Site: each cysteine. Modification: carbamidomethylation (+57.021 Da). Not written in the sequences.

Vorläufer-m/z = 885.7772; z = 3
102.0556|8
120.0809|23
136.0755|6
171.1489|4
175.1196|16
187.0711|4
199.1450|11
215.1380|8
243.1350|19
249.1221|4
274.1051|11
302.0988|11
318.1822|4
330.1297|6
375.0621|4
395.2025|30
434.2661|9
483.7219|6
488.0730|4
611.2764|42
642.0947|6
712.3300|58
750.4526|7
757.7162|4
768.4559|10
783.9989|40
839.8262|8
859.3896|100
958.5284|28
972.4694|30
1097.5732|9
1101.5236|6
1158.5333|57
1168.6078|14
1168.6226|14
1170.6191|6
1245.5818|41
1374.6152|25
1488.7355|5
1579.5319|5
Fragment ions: 175.1196 -> y1+, 395.2025 -> y3+, 611.2764 -> y5+, 712.3300 -> y6+, 859.3896 -> y7+, 972.4694 -> y8+, 1101.5236 -> y9+, 1158.5333 -> y10+, 1245.5818 -> y11+, 1374.6152 -> y12+, 199.1450 -> b2+, 768.4559 -> b8+, 1097.5732 -> b11+, 1168.6226 -> b12+, 750.4526 -> b8-H2O+, 171.1489 -> a2+, 187.0711 -> int(DA), 215.1380 -> int(LE-CO), 243.1350 -> int(LE), 249.1221 -> int(FT), 274.1051 -> int(ESG), 302.0988 -> int(DDA), 330.1297 -> int(VDD), 102.0556 -> imm(E), 120.0809 -> imm(F), 136.0755 -> imm(Y)
Putative peptide: VVLQGASLVDDALESGEIFTSEGYR (confidence 0.99)
Mods: none; Monoisotopic mass: 2654.3075 Da; Cleavages seen: 14 of 24; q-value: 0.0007; Protein's organism: Trypanosoma brucei; Measured neutral mass: 2654.310 Da; Residues whose order the peaks leave open: L3-L8, V9-D11, S21-E22, G23-Y24

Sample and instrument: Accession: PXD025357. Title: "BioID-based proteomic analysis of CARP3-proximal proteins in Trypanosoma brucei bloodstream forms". The biological material was derived from Trypanosoma brucei. Recorded for this sample: material: cells; time: bloodstream form. Digestion: trypsin. MS instrument: Q Exactive. Charge deconvolution was applied to those fragments whose charge was readable.